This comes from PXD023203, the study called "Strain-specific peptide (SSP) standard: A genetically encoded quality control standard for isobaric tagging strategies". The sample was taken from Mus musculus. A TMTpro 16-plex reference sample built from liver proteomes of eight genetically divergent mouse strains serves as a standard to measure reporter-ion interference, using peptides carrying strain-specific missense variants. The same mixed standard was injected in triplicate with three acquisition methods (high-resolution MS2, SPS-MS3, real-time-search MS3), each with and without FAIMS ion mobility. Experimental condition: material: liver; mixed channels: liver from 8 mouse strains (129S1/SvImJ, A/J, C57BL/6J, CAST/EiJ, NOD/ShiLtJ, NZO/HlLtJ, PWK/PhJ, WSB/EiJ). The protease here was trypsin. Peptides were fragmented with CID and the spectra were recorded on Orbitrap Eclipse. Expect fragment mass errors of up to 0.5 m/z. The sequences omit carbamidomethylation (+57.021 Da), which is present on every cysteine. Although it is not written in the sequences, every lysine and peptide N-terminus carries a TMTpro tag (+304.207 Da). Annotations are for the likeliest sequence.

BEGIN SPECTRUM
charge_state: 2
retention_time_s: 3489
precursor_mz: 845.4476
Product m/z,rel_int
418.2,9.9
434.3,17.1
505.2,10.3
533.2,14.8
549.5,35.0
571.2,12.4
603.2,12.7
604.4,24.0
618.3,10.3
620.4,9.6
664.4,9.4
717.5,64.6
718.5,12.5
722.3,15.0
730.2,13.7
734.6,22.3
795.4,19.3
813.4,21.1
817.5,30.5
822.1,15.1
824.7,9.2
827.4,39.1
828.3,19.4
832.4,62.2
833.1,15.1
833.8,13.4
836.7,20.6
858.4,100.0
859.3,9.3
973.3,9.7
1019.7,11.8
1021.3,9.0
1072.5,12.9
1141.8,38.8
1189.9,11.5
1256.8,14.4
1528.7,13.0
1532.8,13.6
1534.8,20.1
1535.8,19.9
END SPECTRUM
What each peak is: y5 = 549.5, y6 +D = 664.4, y8 +HG = 858.4, y9 +D = 973.3, y10 +V = 1072.5, y12 +AL = 1256.8, b1 +E = 434.3, b2 +A = 505.2, b3 +L = 618.3, b4 +V = 717.5, b5 +D = 832.4, b8 +HGD = 1141.8, b11++ +VFA = 730.2, parent-H2O++ = 836.7, b4 13C = 718.5, y8 13C = 859.3
Top hit: EALVDHGDVFAGR [0.99]
Modified residues: only the fixed ones; Monoisotopic mass: 1688.8807 Da; Mass error: -0.0 ppm; Bond coverage: 8 of 12; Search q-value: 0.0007; Protein: Cytochrome P450 2C54 (Cyp2c54, Q6XVG2); Location: 85-97